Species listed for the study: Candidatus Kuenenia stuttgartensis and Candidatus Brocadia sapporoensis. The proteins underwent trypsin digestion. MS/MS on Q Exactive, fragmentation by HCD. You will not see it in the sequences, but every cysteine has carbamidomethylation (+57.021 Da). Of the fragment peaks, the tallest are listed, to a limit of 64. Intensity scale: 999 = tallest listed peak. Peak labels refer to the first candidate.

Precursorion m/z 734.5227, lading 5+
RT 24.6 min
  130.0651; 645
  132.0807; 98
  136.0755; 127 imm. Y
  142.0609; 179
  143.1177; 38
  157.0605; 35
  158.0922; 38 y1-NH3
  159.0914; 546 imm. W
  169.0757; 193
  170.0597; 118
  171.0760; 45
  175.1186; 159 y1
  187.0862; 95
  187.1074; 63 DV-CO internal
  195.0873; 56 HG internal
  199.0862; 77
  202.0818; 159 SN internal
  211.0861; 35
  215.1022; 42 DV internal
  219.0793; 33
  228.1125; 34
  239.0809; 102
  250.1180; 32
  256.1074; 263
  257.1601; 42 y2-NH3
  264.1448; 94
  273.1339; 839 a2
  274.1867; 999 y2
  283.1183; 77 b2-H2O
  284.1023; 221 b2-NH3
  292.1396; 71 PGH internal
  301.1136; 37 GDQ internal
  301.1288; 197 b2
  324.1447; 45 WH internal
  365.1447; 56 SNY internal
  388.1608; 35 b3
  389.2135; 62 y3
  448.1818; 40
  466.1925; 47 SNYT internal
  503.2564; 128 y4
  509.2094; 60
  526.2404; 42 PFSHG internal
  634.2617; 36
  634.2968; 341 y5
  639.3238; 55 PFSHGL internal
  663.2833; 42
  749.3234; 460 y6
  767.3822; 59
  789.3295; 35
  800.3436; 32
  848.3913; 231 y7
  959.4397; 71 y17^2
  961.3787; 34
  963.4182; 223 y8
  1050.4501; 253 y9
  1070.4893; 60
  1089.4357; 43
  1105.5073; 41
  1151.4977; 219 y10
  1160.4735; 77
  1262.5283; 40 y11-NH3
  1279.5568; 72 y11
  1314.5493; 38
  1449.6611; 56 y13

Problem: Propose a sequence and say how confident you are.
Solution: NWSNYTWHGDQAPGHPFSHGLQTSDVDMNDVR [98%]

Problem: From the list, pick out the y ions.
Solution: y1, y2, y3, y4, y5, y6, y7, y8, y9, y10, y11, y13 and y17.